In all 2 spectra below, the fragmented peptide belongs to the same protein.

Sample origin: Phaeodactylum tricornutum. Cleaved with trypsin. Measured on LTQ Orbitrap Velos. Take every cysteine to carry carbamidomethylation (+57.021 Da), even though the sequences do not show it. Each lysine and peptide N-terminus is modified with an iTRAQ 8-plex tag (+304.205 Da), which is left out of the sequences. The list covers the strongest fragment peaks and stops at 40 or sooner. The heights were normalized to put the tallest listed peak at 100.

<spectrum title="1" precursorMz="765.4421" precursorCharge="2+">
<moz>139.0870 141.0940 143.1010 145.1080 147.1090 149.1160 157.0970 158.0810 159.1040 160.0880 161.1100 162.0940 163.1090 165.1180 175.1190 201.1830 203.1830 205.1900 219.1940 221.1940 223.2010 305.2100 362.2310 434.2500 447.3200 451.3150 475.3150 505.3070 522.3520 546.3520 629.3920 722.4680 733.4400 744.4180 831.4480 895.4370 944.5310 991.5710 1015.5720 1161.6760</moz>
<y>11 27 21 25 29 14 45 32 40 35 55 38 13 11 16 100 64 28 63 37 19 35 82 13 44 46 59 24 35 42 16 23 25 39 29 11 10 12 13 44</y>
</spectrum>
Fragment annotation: 451.32 is y(1)+ +K, 522.35 is y(2)+ +A, 722.47 is y(4)+ +SI, 362.23 is b(1)+ +G, 475.32 is b(2)+ +L, 546.35 is b(3)+ +A, 895.44 is b(6)+ +M[Oxidation]DS, 991.57 is y(7)-CH4SO+, 629.39 is b(4)-CH4SO+, 744.42 is b(5)-CH4SO+, 831.45 is b(6)-CH4SO+, 944.53 is b(7)-CH4SO+, 1015.57 is b(8)-CH4SO+, 447.32 is a(2)+, 733.44 is prec-CH4SO++, 305.21 is intact tag
Rank 1: GLAM[Oxidation]DSIAK
Conf.: 99%
Runners-up: n/a

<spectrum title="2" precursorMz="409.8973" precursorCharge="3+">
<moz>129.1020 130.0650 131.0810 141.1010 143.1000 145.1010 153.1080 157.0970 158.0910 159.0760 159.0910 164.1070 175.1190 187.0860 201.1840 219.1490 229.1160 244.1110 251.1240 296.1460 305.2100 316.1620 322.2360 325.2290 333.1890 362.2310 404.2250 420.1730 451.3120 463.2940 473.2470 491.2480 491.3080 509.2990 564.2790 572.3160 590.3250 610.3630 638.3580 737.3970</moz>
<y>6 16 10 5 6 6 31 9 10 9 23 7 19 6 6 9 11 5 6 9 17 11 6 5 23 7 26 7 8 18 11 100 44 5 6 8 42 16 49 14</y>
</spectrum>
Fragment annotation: 175.12 is y(1)+ +R, 333.19 is y(3)+ +GT, 404.23 is y(4)+ +A, 491.25 is y(5)+ +S, 590.33 is y(6)+ +V, 737.40 is y(7)+ +F, 638.36 is b(2)+ +WF, 158.09 is y(1)-NH3+, 316.16 is y(3)-NH3+, 473.25 is y(5)-H2O+, 572.32 is y(6)-H2O+, 463.29 is a(1)+, 610.36 is a(2)+, 131.08 is SA-CO internal, 159.08 is SA internal, 159.09 is imm. W, 305.21 is intact tag
Rank 1: WFVSAGTR
Conf.: 99%
Runners-up: n/a

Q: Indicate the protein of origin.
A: Transketolase (PTTT1_LOCUS46362, A0A8J9SVE5).

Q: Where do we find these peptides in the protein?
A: GLAMDSIAK (28-36), WFVSAGTR (303-310).

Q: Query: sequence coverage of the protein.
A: Covered residues: 17/679 (3%).